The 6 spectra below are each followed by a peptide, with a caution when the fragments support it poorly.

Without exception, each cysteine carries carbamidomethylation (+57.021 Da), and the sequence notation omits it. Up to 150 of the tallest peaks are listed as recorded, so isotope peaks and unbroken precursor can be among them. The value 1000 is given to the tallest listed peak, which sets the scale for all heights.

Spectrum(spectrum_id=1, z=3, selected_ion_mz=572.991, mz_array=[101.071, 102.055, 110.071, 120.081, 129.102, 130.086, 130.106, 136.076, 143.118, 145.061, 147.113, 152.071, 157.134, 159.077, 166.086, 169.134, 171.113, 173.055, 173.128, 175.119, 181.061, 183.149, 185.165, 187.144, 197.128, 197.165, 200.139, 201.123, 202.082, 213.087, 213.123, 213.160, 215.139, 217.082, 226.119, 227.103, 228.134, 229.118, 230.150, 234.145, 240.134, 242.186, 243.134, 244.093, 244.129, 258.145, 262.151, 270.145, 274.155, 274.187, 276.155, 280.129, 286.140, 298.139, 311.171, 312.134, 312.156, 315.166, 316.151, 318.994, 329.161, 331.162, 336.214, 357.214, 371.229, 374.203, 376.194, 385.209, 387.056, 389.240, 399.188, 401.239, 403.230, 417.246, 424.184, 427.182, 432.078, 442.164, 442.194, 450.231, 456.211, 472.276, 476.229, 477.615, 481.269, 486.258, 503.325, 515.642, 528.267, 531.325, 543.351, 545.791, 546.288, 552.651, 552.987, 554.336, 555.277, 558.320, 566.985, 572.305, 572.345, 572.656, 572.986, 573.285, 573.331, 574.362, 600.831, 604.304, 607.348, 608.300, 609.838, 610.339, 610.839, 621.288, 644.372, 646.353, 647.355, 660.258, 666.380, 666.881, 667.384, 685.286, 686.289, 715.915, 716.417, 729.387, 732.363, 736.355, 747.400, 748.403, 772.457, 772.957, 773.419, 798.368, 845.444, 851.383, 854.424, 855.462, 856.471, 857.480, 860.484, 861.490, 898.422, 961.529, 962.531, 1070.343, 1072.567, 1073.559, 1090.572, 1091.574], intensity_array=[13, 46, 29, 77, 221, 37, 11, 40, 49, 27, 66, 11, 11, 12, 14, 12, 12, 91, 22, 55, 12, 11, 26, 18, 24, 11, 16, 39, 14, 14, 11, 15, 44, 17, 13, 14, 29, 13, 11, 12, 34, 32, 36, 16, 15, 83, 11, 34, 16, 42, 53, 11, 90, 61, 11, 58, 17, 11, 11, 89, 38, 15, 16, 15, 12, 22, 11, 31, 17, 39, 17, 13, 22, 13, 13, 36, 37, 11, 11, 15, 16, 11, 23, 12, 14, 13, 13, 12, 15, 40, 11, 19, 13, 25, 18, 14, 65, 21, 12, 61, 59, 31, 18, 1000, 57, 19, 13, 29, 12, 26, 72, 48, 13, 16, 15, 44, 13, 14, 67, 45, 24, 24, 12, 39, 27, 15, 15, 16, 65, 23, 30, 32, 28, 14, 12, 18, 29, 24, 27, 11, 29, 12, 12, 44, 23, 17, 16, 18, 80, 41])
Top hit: [+42.0106]-ELVLKETLTDKEVR at M+2
Certainty: very strong
Calculated mass: 1713.9513 Da; Bond coverage: 13 of 13; Precursor neutral mass: 1715.951 Da (M+2 peak); Order taken from the database: none
Assignments: 1090.572: y9; 609.838: y10²⁺; 666.380: y11²⁺; 747.400: y6; 175.119: y1; 610.339: y10²⁺ M+1; 102.055: immonium E; 666.881: y11²⁺ M+1; 961.529: y8; 646.353: y5; 274.187: y2; 1091.574: y9 M+1; 531.325: y4; 715.915: y12²⁺; 772.957: y13²⁺ M+1; 772.457: y13²⁺; 860.484: y7; 716.417: y12²⁺ M+1; 667.384: y11²⁺ M+2; 962.531: y8 M+1; 748.403: y6 M+1; 374.203: y6²⁺; 403.230: y3; 545.791: y9²⁺; 1073.559: y9-H2O M+1; 1072.567: y9-H2O; 729.387: y6-H2O; 357.214: internal KEV; 481.269: y8²⁺; 600.831: y10-H2O²⁺; 546.288: y9²⁺ M+1; 610.839: y10²⁺ M+2; 647.355: y5 M+1; 371.229: internal LKE; 861.490: y7 M+1; 477.615: y12³⁺; 472.276: internal LKET; 315.166: y5-NH3²⁺

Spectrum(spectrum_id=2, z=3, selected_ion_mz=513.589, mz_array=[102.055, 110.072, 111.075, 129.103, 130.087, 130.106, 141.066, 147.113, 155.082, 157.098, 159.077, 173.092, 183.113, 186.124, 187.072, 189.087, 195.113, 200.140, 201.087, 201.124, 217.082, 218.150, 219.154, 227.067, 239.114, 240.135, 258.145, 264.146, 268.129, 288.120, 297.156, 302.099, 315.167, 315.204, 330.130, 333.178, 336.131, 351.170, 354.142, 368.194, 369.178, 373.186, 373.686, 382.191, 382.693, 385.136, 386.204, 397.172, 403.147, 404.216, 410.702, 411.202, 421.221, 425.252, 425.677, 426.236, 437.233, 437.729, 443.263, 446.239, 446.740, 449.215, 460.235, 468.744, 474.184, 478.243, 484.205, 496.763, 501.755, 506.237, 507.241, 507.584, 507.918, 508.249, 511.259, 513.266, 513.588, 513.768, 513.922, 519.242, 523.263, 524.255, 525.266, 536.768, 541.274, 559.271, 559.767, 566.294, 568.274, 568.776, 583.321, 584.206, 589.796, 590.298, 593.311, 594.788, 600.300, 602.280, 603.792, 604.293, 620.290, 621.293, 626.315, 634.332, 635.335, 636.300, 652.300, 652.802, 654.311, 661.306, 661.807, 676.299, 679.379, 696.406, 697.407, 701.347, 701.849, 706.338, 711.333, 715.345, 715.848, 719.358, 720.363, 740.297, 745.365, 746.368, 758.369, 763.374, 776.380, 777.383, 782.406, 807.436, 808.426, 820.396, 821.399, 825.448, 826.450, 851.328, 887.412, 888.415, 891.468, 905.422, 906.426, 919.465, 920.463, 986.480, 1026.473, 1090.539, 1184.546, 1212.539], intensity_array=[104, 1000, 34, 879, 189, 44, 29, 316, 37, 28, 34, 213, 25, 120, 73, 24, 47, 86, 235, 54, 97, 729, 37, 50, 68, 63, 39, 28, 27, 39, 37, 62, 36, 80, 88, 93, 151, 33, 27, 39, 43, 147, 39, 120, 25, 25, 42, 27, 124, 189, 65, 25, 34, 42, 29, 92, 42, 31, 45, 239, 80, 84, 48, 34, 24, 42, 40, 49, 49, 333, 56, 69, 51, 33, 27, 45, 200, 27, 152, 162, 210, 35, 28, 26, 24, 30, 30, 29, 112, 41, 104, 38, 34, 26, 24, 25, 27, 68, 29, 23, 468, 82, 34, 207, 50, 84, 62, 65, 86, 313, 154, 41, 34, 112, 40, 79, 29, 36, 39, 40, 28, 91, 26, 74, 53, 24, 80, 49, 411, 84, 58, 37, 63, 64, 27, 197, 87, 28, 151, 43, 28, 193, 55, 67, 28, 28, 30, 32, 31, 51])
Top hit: no peptide assigned
Precursor neutral mass: 1537.745 Da

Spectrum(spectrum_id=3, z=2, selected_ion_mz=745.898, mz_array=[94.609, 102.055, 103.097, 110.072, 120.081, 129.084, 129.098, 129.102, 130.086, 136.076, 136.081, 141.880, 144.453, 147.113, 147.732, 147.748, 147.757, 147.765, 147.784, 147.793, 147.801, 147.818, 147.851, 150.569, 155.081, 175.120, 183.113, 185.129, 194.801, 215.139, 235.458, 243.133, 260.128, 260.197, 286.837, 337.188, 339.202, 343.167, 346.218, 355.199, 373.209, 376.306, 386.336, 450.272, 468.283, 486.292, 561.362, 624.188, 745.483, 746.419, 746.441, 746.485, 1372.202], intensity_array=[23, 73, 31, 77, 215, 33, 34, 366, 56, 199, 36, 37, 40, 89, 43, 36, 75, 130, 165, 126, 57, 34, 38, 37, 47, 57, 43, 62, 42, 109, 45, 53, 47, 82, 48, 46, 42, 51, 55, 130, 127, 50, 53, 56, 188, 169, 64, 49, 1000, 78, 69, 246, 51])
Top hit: not identified
Precursor neutral mass: 1489.781 Da

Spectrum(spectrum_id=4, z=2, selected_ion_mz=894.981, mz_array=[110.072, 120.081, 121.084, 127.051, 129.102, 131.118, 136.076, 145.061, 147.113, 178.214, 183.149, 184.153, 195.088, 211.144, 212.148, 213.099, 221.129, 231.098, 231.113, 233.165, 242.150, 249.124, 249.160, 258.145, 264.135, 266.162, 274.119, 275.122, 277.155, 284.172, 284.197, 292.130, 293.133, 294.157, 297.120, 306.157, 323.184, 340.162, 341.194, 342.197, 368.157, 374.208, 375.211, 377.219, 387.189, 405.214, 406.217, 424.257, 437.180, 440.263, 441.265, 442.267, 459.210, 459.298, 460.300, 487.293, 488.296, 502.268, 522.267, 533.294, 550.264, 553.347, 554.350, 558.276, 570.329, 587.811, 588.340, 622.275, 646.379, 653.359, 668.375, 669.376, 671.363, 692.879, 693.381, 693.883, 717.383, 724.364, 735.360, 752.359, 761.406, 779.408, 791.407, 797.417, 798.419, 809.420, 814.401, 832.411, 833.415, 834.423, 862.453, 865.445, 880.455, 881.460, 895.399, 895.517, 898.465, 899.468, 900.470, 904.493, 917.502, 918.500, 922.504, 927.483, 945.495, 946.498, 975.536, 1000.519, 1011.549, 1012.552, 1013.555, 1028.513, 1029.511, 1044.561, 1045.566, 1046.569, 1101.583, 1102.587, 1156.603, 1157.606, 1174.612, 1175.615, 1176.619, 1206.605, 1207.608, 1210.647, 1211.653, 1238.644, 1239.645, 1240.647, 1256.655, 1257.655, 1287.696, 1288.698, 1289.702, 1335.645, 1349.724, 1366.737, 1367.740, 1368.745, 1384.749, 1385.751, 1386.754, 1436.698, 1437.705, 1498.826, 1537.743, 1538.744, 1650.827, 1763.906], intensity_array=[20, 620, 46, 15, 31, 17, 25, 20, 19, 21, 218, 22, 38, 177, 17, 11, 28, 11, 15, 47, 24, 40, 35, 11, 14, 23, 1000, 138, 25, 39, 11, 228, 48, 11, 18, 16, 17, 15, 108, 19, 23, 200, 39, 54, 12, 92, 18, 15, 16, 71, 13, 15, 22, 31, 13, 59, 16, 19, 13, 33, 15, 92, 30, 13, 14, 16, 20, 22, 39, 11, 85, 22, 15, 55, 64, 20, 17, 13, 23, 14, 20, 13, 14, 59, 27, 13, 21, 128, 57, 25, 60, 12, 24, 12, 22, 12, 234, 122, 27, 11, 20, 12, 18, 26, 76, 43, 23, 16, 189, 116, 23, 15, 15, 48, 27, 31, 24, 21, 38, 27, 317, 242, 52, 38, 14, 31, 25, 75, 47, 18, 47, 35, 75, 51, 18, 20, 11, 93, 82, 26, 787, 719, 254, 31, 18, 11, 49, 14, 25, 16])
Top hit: [+42.0106]-TFIPIYITEDLVGHK at M+1
Certainty: very strong
Calculated mass: 1786.9505 Da; Bond coverage: 12 of 14; Precursor neutral mass: 1787.947 Da (M+1 peak); Order taken from the database: T1-I3
Assignments: 1384.749: y12; 1385.751: y12 M+1; 120.081: immonium F; 1174.612: y10; 1386.754: y12 M+2; 1175.615: y10 M+1; 898.465: y8; 183.149: internal IP-CO; 374.208: internal PIY; 1011.549: y9; 211.144: internal IP; 899.468: y8 M+1; 1012.552: y9 M+1; 341.194: y3; 1366.737: y12-H2O; 553.347: y5; 668.375: y6; 1367.740: y12-H2O M+1; 1287.696: y11; 440.263: y4; 693.381: y12²⁺ M+1; 797.417: y7; 487.293: internal IPIY; 692.879: y12²⁺; 1176.619: y10 M+2; 1288.698: y11 M+1; 121.084: immonium F M+1; 375.211: internal PIY M+1; 284.172: y2; 195.088: internal GH; 1156.603: y10-H2O; 249.160: internal IY-CO; 129.102: y1-H2O; 554.350: y5 M+1; 900.470: y8 M+2; 798.419: y7 M+1; 1157.606: y10-H2O M+1; 1368.745: y12-H2O M+2; 136.076: immonium Y; 277.155: internal IY; 880.455: y8-H2O; 266.162: y2-H2O; 1013.555: y9 M+2; 184.153: internal IP-CO M+1; 459.210: internal ITED; 669.376: y6 M+1; 588.340: internal PIYIT; 110.072: immonium H; 693.883: y12²⁺ M+2; 147.113: y1; 342.197: y3 M+1; 1289.702: y11 M+2; 717.383: internal PIYITE; 212.148: internal IP M+1; 323.184: y3-H2O; 488.296: internal IPIY M+1; 587.811: y10²⁺; 441.265: y4 M+1; 779.408: y7-H2O; 881.460: y8-H2O M+1; 231.098: internal TE; 294.157: internal VGH

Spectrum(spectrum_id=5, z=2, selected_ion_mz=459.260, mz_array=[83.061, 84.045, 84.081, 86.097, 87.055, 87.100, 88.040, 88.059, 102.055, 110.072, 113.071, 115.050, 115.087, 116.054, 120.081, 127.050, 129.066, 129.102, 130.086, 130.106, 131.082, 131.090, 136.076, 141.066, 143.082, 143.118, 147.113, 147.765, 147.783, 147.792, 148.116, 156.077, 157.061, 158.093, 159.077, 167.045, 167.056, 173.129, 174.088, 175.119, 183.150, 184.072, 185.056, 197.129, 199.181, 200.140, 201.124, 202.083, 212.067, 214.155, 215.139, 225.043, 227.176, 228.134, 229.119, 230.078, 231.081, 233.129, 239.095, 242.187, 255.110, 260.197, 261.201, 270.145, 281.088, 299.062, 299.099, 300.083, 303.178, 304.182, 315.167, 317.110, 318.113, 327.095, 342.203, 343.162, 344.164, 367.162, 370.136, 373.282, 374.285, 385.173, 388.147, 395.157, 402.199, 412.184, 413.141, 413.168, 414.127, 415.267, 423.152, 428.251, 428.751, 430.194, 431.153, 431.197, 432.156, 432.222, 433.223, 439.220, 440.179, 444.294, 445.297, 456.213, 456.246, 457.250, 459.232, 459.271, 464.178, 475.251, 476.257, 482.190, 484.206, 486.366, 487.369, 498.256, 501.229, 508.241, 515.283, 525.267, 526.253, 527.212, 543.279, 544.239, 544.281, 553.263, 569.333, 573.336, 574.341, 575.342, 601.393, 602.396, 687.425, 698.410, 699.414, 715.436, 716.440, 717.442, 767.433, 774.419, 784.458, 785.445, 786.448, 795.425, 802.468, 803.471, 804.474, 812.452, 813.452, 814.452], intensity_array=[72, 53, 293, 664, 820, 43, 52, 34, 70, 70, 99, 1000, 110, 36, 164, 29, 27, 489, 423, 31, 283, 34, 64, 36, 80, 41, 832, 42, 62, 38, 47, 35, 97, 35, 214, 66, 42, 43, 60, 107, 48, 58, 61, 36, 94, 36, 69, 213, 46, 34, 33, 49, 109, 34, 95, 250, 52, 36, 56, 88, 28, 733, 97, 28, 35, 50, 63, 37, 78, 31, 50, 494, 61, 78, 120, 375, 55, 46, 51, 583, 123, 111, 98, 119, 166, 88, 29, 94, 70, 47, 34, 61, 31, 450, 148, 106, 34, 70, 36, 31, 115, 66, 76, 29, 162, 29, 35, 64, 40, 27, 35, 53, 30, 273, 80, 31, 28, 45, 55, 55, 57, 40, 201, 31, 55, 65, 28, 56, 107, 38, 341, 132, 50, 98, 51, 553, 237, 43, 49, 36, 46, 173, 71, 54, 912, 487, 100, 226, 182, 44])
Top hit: no peptide assigned
Precursor neutral mass: 916.505 Da

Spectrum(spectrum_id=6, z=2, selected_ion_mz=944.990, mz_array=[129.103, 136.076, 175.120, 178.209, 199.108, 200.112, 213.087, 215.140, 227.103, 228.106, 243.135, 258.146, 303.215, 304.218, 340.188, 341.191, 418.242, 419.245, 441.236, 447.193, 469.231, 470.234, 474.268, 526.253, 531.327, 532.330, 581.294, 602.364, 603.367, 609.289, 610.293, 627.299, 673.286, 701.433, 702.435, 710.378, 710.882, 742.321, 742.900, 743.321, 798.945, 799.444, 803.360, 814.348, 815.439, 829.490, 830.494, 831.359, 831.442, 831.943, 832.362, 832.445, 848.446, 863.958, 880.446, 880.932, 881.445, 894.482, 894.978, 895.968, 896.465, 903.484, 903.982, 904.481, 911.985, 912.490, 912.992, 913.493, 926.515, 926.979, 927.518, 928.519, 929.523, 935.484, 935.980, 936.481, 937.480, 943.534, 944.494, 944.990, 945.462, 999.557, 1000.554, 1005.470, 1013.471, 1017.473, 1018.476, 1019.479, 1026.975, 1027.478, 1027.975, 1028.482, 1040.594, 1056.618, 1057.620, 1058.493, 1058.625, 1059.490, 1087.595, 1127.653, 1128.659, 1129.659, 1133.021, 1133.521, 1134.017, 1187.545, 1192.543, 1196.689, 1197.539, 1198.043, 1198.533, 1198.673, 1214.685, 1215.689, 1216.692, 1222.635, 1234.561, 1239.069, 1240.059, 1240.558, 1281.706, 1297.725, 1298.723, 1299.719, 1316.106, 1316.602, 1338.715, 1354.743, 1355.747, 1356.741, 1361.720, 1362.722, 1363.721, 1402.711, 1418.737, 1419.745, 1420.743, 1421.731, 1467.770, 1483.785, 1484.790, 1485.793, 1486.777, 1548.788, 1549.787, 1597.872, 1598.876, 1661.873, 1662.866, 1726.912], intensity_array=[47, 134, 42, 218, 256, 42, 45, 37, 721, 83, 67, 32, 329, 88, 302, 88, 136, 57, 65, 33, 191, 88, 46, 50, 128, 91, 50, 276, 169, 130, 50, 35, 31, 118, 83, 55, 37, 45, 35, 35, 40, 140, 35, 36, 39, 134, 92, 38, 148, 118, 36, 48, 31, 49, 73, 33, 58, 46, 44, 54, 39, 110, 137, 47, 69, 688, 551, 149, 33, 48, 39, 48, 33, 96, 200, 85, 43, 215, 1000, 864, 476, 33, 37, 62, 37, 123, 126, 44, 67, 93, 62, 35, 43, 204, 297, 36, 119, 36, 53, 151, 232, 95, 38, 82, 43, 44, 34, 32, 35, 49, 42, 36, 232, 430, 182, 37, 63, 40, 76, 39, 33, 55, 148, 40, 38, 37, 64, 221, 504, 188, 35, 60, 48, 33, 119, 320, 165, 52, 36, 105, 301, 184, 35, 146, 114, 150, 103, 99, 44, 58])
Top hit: PELEGM[+15.9949]SALN[+0.9840]QVAIDRK at M+1
Certainty: moderate
Runners-up: PELEGM[+15.9949]SALNQVAIDRK at M+2 - very weak
The 1 Da shift has two readings: isotope or deamidation.
Precursor neutral mass: 1887.965 Da (M+1 peak)
Assignments (top candidate): 944.494: precursor²⁺; 944.990: precursor²⁺ M+1; 227.103: b2; 912.490: precursor-CH4SO²⁺; 912.992: precursor-CH4SO²⁺ M+1; 1355.747: y13-CH4SO; 1215.689: y11; 303.215: y2; 1419.745: y13; 340.188: b3; 1484.790: y14-CH4SO; 1057.620: y9; 602.364: y5; 199.108: a2; 1128.659: y10; 935.980: precursor-NH3²⁺; 469.231: b4; 1356.741: y13-CH4SO M+1; 1485.793: y14-CH4SO M+1; 1216.692: y11 M+1; 603.367: y5 M+1; 1420.743: y13 M+1; 1597.872: y15-CH4SO; 913.493: precursor-CH4SO²⁺ M+2; 1298.723: y12-CH4SO; 831.442: y15²⁺; 1548.788: y14; 799.444: y15-CH4SO²⁺; 418.242: y3; 829.490: y7; 609.289: b6-CH4SO; 531.327: y4; 1058.625: y9 M+1; 701.433: y6; 831.943: y15²⁺ M+1; 1549.787: y14 M+1; 1598.876: y15-CH4SO M+1; 1661.873: y15; 935.484: precursor-H2O²⁺; 1129.659: y10 M+1; 830.494: y7 M+1; 532.330: y4 M+1; 341.191: b3 M+1; 470.234: b4 M+1; 304.218: y2 M+1; 936.481: precursor-NH3²⁺ M+1; 702.435: y6 M+1; 228.106: b2 M+1; 880.446: b9-CH4SO; 243.135: internal EL; 441.236: a4; 1362.722: y12; 1726.912: y16-CH4SO; 881.445: b9-CH4SO M+1; 419.245: y3 M+1; 710.378: y13²⁺; 895.968: y16²⁺; 1421.731: y13 M+2; 526.253: b5; 610.293: b6-CH4SO M+1; 863.958: y16-CH4SO²⁺; 832.445: y15²⁺ M+2; 1363.721: y12 M+1; 928.519: y8-NH3 M+1; 129.103: y1-H2O; 742.321: b7-H2O; 1187.545: b11; 1662.866: y15 M+1; 1040.594: y9-NH3; 200.112: a2 M+1; 1299.719: y12-CH4SO M+1; 927.518: y8-NH3; 896.465: y16²⁺ M+1; 831.359: b8; 215.140: internal EL-CO; 710.882: y13²⁺ M+1; 832.362: b8 M+1; 1198.673: y11-NH3; 1059.490: b10; 803.360: a8; 1486.777: y14-CH4SO M+2; 743.321: b7-H2O M+1; 926.515: y8-H2O; 929.523: y8-NH3 M+2; 1402.711: y13-NH3; 447.193: internal LEGM[+15.9949]; 673.286: b6

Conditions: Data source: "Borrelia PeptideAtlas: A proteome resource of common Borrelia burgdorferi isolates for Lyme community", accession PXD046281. In terms of species, the sample is from Borreliella burgdorferi. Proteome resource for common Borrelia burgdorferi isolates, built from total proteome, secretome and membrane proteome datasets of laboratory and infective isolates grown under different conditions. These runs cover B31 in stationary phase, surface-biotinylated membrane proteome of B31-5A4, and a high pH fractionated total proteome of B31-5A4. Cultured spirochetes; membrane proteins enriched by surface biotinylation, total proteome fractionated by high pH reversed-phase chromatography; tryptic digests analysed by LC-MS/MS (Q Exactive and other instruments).